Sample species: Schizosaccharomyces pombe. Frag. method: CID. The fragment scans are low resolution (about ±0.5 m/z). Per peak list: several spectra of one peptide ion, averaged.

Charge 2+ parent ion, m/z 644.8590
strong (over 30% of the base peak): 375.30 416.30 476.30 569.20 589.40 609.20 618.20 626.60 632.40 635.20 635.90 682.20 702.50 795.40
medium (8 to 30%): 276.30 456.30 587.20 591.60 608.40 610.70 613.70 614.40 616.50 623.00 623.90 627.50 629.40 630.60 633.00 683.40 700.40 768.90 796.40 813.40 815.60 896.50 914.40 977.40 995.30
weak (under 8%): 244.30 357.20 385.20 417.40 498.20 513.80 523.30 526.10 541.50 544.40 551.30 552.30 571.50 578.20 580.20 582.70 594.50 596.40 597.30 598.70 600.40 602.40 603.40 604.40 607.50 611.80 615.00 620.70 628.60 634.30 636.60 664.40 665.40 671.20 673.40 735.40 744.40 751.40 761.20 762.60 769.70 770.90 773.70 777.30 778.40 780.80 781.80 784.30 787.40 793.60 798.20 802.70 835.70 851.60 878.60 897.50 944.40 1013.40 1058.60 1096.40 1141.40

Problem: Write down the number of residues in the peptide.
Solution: Residue count: 11.

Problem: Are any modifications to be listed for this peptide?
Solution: None.

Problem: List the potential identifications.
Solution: ETNELLLTVTR
Conf.: confident
Competing matches: nothing close

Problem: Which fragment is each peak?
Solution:
* 276.30 = y2
* 375.30 = y3
* 456.30 = b4-H2O
* 476.30 = y4
* 587.20 = b5
* 589.40 = y5
* 635.90 = parent-H2O 2+
* 700.40 = b6
* 702.50 = y6
* 795.40 = b7-H2O
* 796.40 = b7-H2O isotope
* 813.40 = b7
* 815.60 = y7
* 896.50 = b8-H2O
* 914.40 = b8
* 1058.60 = y9

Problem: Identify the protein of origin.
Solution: Cell division control protein 15 (cdc15, Q09822), residues 202 to 212.